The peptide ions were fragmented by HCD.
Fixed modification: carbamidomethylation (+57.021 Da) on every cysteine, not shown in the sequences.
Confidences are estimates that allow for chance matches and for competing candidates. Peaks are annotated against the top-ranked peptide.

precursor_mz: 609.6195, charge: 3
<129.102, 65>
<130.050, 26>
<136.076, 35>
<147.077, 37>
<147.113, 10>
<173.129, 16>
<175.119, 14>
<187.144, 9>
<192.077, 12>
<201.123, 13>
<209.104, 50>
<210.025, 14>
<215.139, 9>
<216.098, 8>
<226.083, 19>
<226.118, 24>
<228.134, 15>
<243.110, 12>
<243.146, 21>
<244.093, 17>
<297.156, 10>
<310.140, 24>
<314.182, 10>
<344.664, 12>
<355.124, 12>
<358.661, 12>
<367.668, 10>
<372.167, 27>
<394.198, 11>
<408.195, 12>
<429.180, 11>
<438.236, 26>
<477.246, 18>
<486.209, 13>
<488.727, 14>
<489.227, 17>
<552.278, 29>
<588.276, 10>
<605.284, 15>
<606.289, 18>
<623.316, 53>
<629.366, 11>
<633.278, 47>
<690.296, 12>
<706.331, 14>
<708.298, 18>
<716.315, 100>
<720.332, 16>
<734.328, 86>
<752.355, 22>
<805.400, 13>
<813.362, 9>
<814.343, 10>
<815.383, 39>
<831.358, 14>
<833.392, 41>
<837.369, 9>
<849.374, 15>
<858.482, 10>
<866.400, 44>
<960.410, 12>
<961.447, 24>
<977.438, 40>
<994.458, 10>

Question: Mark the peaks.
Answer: y1 = 147.077, y2 = 310.140, y3 = 438.236, y4 = 552.278, y5 = 623.316, y6 = 752.355, y7 = 866.400, y8 = 994.458, b2 = 209.104, b3 = 372.167, b5 = 486.209, b6 = 633.278, b7 = 734.328, b7 2+ = 367.668, b8 = 833.392, b9 = 961.447, y1-NH3 = 130.050, y5-NH3 = 606.289, y7-NH3 = 849.374, y8-NH3 = 977.438, y8-H2O 2+ = 488.727, b7-H2O = 716.315, b7-H2O 2+ = 358.661, b8-H2O = 815.383, b8-H2O 2+ = 408.195, a6 = 605.284, a7 = 706.331, a8 = 805.400, int(TV-CO) = 173.129, int(TV) = 201.123, int(NE-CO) = 216.098, int(NE-H2O) = 226.083, int(VQ) = 228.134, int(QN) = 243.110, int(NK) = 243.146, int(NE) = 244.093, int(ANK) = 314.182, int(ANKY) = 477.246, imm(Y) = 136.076

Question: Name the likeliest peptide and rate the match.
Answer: AHYGGFTVQNEANKYQ (confident, 99%)

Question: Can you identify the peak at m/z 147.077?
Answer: Ion y1 is the peak at m/z 147.077: the last residue (Q), charge 1+.

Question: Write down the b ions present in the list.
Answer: b2, b3, b5, b6, b7, b8 and b9.

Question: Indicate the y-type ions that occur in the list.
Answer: y1, y2, y3, y4, y5, y6, y7 and y8.

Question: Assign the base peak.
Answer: Identity of m/z 716.315: b7-H2O - the first 7 residues (AHYGGFT), charge 1+ after loss of water.